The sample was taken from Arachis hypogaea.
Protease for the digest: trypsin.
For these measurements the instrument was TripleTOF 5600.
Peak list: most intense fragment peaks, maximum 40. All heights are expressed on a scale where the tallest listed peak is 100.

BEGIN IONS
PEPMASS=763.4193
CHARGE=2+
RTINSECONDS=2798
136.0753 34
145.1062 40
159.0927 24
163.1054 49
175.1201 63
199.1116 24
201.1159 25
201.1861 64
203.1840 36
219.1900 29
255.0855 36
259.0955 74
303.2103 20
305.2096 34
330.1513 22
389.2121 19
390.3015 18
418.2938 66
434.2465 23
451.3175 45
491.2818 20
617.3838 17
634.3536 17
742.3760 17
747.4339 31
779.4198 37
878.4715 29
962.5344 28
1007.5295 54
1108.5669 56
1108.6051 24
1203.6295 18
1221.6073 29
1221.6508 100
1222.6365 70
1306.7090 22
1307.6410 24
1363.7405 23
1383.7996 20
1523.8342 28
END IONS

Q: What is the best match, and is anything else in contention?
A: (itraq8)-LTEVSQLFER, near certain, 99%

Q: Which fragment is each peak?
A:
175.1201	y1
390.3015	a1
418.2938	b1
779.4198	y6
878.4715	y7
962.5344	b6
1007.5295	y8
1108.5669	y9

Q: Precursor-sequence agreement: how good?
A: We calculate m/z 763.4300, so the error is -14.0 ppm.